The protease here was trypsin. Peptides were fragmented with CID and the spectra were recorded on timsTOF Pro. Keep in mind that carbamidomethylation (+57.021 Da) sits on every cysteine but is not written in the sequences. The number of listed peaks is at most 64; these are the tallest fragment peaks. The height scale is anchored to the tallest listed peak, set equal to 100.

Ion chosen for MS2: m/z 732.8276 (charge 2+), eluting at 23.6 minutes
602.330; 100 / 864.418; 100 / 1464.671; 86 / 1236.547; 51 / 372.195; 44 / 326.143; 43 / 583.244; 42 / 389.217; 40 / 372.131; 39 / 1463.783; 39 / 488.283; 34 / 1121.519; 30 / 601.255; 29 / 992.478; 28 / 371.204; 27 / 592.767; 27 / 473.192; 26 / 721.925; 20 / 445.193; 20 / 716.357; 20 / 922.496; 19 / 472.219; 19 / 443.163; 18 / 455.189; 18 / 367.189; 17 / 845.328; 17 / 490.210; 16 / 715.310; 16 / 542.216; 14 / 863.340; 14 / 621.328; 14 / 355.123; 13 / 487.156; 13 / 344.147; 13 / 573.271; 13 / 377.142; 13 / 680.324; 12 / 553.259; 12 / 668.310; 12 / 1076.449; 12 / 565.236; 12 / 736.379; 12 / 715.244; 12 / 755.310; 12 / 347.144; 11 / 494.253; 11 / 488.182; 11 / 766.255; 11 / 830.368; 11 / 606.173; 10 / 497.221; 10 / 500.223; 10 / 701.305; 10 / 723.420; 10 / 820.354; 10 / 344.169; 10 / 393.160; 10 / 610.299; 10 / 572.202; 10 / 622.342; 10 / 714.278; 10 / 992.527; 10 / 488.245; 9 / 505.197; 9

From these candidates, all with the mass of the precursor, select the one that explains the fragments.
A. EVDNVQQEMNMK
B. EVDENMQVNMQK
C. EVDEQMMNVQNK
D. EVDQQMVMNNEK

Answer: C
b and y ions with a match: 4 for A, 6 for B, 14 for C and 6 for D.

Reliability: 99%
Peak assignments: 389.22 (y3), 488.28 (y4), 602.33 (y5), 367.19 (y6++), 864.42 (y7), 992.48 (y8), 1121.52 (y9), 1236.55 (y10), 668.31 (y11++), 344.15 (b3), 473.19 (b4), 601.26 (b5), 863.34 (b7), 1076.45 (b9), 371.20 (y3-H2O), 372.20 (y3-NH3), 716.36 (y6-NH3), 326.14 (b3-H2O), 455.19 (b4-H2O), 583.24 (b5-H2O), 714.28 (b6-H2O), 845.33 (b7-H2O), 445.19 (a4), 505.20 (internal QMMN)